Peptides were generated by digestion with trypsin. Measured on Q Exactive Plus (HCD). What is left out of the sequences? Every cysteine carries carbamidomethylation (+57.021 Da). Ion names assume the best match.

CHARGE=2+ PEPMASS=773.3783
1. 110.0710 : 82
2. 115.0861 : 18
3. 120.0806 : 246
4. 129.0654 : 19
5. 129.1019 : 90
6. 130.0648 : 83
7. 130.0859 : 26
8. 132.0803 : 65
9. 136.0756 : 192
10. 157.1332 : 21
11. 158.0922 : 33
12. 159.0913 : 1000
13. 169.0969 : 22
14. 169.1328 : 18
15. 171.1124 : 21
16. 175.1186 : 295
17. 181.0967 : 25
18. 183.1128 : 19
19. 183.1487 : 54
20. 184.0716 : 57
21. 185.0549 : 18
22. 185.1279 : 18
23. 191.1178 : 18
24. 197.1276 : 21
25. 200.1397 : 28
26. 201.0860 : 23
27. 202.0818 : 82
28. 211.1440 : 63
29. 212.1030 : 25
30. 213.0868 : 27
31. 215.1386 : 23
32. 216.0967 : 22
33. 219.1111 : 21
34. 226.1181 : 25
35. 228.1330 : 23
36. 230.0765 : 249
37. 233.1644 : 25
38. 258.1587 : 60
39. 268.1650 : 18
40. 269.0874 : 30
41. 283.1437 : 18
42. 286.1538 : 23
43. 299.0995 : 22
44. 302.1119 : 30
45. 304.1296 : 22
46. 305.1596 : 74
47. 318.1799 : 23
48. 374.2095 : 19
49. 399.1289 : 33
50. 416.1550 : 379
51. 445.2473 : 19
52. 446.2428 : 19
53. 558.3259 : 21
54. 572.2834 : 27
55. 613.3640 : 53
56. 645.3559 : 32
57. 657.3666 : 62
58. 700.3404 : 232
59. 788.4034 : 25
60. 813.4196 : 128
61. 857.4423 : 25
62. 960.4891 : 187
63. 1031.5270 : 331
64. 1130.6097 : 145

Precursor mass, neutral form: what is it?
It comes to 1544.742 Da, via (m/z − 1.00728) × 2.

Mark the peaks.
175.12 y1
572.28 y4
700.34 y6
813.42 y7
960.49 y8
1031.53 y9
230.08 b2
416.16 b3
158.09 y1-NH3
305.16 y2-NH3
399.13 b3-NH3
202.08 a2
129.07 internal GA
171.11 internal VA
191.12 internal AF-CO
216.10 internal GAS
219.11 internal AF
258.16 internal WV-CO
286.15 internal WV
302.11 internal DW
318.18 internal VAF
120.08 immonium F
136.08 immonium Y
159.09 immonium W

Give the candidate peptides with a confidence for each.
NDWVAFLGASYFR [99%]

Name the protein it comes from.
Glucan biosynthesis protein D (mdoD, A0A9W6LSV8, Methylocystis echinoides), residues 171 to 183 (other genes whose proteins hold it: 2).

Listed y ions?
y1, y4, y6, y7, y8 and y9.

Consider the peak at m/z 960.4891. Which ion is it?
That's y8 at m/z 960.4891, in other words the last 8 residues (FLGASYFR), charge 1+.